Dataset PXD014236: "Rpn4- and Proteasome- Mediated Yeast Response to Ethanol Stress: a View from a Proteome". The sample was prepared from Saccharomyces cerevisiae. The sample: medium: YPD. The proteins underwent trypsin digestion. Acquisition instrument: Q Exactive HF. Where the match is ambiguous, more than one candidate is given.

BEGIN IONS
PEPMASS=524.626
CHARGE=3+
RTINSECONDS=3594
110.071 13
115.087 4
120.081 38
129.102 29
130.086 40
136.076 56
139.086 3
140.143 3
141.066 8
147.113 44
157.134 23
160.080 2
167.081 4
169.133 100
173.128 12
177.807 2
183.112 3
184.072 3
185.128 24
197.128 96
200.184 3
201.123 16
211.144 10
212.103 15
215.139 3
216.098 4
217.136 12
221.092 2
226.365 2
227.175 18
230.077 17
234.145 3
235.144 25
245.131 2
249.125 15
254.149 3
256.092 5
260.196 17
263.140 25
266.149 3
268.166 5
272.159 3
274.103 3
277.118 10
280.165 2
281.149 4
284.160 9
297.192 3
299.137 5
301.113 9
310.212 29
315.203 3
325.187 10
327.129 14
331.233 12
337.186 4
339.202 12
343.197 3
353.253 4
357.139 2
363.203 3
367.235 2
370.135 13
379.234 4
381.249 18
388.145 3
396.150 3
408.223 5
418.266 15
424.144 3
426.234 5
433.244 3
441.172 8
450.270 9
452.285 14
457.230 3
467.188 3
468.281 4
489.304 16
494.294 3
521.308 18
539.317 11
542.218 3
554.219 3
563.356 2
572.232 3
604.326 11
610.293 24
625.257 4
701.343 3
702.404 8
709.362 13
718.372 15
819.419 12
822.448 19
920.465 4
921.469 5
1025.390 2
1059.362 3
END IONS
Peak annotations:
147.113  y1 +K
260.196  y2 +I
331.233  y3 +A
418.266  y4 +S
489.304  y5 +A
604.326  y6 +D
718.372  y7 +N
819.419  y8 +T
920.465  y9 +T
197.128  b2 +PV
310.212  b3 +I
381.249  b4 +A
452.285  b5 +A
539.317  b6 +S
129.102  y1-H2O
130.086  y1-NH3
201.123  y4-NH3++
701.343  y7-NH3
521.308  b6-H2O
169.133  a2
353.253  a4
157.134  int(IA-CO)
185.128  int(IA)
215.139  int(IT)
216.098  int(TN)
230.077  int(ND)
254.149  int(ASI-H2O)
256.092  int(DAS-H2O)
272.159  int(ASI)
274.103  int(DAS)
301.113  int(NDA)
343.197  int(IAAS)
388.145  int(NDAS)
Proposed sequence: PVIAASITTNDASAIK [very strong, 99%]
Matched intensity: 54%; Backbone bonds with an ion: 14 of 15; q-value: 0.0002; Protein: 13 kDa ribonucleoprotein-associated protein (SNU13, P39990); Taxon: Saccharomyces cerevisiae